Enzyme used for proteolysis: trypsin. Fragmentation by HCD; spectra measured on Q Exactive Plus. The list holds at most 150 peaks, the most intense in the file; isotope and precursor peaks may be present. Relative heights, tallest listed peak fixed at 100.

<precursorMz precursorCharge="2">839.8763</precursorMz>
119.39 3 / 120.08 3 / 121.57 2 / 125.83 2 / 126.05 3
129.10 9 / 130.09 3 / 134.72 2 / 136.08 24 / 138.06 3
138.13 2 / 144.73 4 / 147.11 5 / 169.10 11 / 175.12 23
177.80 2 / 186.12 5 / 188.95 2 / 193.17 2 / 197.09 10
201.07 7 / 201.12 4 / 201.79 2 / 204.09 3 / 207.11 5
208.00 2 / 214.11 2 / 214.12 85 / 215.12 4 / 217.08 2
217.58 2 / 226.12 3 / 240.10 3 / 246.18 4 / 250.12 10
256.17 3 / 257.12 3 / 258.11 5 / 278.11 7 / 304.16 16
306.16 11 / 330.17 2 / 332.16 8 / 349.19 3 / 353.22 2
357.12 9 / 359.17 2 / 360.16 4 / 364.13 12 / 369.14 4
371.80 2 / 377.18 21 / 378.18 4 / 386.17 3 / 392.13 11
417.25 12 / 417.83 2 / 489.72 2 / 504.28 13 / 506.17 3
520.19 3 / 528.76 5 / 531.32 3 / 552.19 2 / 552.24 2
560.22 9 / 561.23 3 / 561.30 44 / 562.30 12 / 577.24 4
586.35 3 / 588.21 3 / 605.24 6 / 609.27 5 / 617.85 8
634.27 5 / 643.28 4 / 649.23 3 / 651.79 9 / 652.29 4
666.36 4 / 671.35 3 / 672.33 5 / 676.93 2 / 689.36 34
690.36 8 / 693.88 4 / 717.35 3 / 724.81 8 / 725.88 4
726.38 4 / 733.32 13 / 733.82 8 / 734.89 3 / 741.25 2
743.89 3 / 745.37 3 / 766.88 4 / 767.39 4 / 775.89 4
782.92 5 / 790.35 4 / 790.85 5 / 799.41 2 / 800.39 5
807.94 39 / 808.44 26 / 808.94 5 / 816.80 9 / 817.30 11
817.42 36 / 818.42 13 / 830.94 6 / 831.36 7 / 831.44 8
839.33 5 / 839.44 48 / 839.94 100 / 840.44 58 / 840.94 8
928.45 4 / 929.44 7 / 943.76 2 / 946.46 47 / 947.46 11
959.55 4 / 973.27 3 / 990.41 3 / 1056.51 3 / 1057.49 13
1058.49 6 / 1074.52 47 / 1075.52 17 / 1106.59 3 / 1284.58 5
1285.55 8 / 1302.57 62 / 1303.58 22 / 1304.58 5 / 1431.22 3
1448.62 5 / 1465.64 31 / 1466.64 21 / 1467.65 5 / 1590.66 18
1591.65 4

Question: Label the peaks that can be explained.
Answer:
175.12	y(1) +R
304.16	y(2) +E
417.25	y(3) +L
504.28	y(4) +S
561.30	y(5) +G
689.36	y(6) +Q
817.42	y(7) +Q
946.46	y(8) +E
1074.52	y(9) +Q
1302.57	y(10) +C[Nethylmaleimide]
651.79	y(10)^2
1465.64	y(11) +Y
733.32	y(11)^2
790.35	y(12)^2 +N
214.12	b(2) +VN
377.18	b(3) +Y
605.24	b(4) +C[Nethylmaleimide]
990.41	b(7) +QEQ
671.35	y(6)-H2O
672.33	y(6)-NH3
799.41	y(7)-H2O
800.39	y(7)-NH3
928.45	y(8)-H2O
929.44	y(8)-NH3
1056.51	y(9)-H2O
1057.49	y(9)-NH3
528.76	y(9)-H2O^2
1284.58	y(10)-H2O
1285.55	y(10)-NH3
643.28	y(10)-NH3^2
1448.62	y(11)-NH3
724.81	y(11)-NH3^2
197.09	b(2)-NH3
359.17	b(3)-H2O
360.16	b(3)-NH3
588.21	b(4)-NH3
186.12	a(2)
349.19	a(3)
577.24	a(4)
831.36	precursor-NH3^2
201.12	int(SL)
240.10	int(QE-H2O)
250.12	int(NY-CO)
257.12	int(QQ)
258.11	int(QE)
278.11	int(NY)
357.12	int(C[Nethylmaleimide]Q)
364.13	int(YC[Nethylmaleimide]-CO)
386.17	int(QEQ)
392.13	int(YC[Nethylmaleimide])
506.17	int(NYC[Nethylmaleimide])
520.19	int(YC[Nethylmaleimide]Q)
649.23	int(YC[Nethylmaleimide]QE)
136.08	imm. Y
215.12	b(2) iso1
378.18	b(3) iso1
562.30	y(5) iso1
652.29	y(10)^2 iso1
690.36	y(6) iso1
733.82	y(11)^2 iso1
790.85	y(12)^2 iso1
818.42	y(7) iso1
947.46	y(8) iso1
1058.49	y(9)-NH3 iso1
1075.52	y(9) iso1
1303.58	y(10) iso1
1304.58	y(10) iso2
1466.64	y(11) iso1
1467.65	y(11) iso2

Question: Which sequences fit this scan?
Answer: VNYC[Nethylmaleimide]QEQQGSLER, 0.99
Probably mixed in: DITDKM[Oxidation]SLLDREVK, charge 2, m/z 839.94; its peaks: y(1) 147.11, y(2) 246.18, b(3) 330.17, y(4) 531.32, y(8) 959.55, y(9) 1106.59